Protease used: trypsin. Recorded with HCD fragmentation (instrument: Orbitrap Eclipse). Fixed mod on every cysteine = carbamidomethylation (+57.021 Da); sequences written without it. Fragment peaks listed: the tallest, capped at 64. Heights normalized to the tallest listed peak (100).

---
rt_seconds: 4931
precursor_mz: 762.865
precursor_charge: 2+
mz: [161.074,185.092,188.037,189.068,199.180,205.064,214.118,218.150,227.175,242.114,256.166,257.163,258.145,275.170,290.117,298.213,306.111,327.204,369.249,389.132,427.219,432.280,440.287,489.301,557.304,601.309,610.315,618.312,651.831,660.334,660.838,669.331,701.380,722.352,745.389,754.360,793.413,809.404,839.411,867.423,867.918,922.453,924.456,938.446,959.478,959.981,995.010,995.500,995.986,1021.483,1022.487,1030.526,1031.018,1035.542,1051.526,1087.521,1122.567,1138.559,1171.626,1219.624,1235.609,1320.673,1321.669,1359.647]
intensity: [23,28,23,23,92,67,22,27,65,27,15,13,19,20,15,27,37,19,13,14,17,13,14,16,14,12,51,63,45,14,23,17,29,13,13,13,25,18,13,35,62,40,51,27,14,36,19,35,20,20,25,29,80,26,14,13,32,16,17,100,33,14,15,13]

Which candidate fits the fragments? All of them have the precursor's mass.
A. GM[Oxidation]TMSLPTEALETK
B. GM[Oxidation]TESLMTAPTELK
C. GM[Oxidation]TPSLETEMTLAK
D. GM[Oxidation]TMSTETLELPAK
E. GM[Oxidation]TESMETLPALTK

Answer: C
A count of matched b and y ions gives 6 for A, 6 for B, 12 for C, 7 for D and 7 for E.

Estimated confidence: very strong, 99%
Annotated peaks: {"218.150": "y2", "432.280": "y4", "793.413": "y7", "922.453": "y8", "1035.542": "y9", "1122.567": "y10", "1219.624": "y11", "610.315": "y11++", "1320.673": "y12", "660.838": "y12++", "205.064": "b2", "306.111": "b3", "601.309": "y11-H2O++", "651.831": "y12-H2O++", "242.114": "b3-CH4SO", "754.360": "parent-NH3++", "427.219": "internal-PSLE", "1321.669": "y12 isotope"}
Probably mixed in: LLAAALGYSERPDVEPDTLQK, charge 3, m/z 762.73; its peaks: b2 227.175, y2 275.170, b3 298.213, b4 369.249, b5 440.287, y4 489.301, y6 701.380